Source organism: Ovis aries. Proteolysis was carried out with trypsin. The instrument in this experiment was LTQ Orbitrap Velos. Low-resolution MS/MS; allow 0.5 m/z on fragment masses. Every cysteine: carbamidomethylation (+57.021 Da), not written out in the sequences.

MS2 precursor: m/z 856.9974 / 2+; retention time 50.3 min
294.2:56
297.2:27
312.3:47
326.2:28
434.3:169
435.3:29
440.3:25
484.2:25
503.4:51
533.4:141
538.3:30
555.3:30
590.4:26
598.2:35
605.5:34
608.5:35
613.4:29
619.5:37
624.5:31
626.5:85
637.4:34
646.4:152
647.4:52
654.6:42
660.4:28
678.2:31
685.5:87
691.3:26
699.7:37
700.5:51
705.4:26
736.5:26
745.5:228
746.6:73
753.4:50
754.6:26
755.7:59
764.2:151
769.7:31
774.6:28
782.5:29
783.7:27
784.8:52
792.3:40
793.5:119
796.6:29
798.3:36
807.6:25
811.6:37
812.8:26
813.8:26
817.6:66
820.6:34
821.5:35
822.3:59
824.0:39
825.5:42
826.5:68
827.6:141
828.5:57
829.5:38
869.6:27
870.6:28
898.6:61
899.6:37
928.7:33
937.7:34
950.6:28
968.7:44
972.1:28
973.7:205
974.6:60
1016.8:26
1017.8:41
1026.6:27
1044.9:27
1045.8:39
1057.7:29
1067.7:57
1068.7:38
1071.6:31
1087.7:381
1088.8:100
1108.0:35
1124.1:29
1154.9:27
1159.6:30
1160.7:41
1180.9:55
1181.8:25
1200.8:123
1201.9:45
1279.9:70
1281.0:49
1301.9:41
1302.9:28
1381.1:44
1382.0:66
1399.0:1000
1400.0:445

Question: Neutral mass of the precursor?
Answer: 1711.980 Da; that is (m/z − 1.00728) times 2.

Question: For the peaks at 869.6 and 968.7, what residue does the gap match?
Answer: Taking the difference yields 99.1, in agreement with valine (V), residue mass 99.1.

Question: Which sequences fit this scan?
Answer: VSKPTLNEVVIVSATR 0.99

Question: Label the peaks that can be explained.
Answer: y4 at 434.3, y4 isotope at 435.3, y5 at 533.4, b6-H2O at 608.5, b6 at 626.5, y6 at 646.4, y6 isotope at 647.4, y7 at 745.5, y7 isotope at 746.6, y14++ at 764.2, y8-NH3 at 827.6, y8-NH3 isotope at 828.5, b8 at 869.6, b9-H2O at 950.6, b9 at 968.7, y9 at 973.7, y9 isotope at 974.6, b10 at 1067.7, b10 isotope at 1068.7, y10 at 1087.7, y10 isotope at 1088.8, b11 at 1180.9, b11 isotope at 1181.8, y11 at 1200.8, y11 isotope at 1201.9, b12 at 1279.9, b12 isotope at 1281.0, y12 at 1301.9, y12 isotope at 1302.9, y13 at 1399.0, y13 isotope at 1400.0

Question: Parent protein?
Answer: Acetyl-CoA acetyltransferase 1 (ACAT1, A0AC11ET03), residues 55 to 70.

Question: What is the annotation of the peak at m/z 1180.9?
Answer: The annotation at m/z 1180.9 is b11, which stands for the first 11 residues (VSKPTLNEVVI), charge 1+.

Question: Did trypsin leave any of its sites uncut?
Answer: No, none.